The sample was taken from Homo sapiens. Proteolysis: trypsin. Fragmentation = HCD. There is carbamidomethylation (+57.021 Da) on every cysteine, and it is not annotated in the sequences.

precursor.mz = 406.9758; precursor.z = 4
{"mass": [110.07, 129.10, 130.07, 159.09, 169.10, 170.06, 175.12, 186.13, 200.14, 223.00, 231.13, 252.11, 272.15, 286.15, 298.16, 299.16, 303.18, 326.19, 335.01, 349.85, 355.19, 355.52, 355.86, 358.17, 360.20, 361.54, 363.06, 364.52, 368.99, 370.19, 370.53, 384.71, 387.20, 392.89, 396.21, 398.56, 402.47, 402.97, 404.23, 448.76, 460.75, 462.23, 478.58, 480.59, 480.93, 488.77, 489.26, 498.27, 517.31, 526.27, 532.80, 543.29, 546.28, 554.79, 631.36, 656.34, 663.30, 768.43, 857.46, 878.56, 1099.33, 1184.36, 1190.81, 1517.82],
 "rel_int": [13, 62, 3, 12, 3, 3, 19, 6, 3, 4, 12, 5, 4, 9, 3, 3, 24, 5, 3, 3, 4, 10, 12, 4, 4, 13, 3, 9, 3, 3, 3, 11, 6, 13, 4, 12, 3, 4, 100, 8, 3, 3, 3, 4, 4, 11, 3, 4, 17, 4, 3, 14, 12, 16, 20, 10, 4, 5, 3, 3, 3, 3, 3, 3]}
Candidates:
#1 GKKNDWKHNITQR | 98%
Modified residues: none
Elemental formula: C70H113N25O20
Error: +9.0 ppm
Backbone bonds with an ion: 10 of 12
Taxon: Homo sapiens
Precursor neutral mass: 1623.874 Da
Residues the ladder does not order: G1-K2, N4-D5
Ion assignments: [(175.12, "y(1)"), (303.18, "y(2)"), (404.23, "y(3)"), (517.31, "y(4)"), (631.36, "y(5)"), (768.43, "y(6)"), (384.71, "y(6)^2"), (448.76, "y(7)^2"), (361.54, "y(8)^3"), (656.34, "y(10)^2"), (480.59, "y(11)^3"), (186.13, "b(2)"), (543.29, "b(5)"), (272.15, "b(5)^2"), (857.46, "b(7)"), (554.79, "b(9)^2"), (370.19, "b(9)^3"), (286.15, "y(2)-NH3"), (387.20, "y(3)-NH3"), (532.80, "y(8)-H2O^2"), (169.10, "b(2)-NH3"), (526.27, "b(5)-NH3"), (488.77, "b(8)-H2O^2"), (546.28, "b(9)-NH3^2"), (402.47, "prec-H2O^4"), (252.11, "int HN"), (110.07, "immonium H"), (159.09, "immonium W"), (480.93, "y(11)^3 iso1")]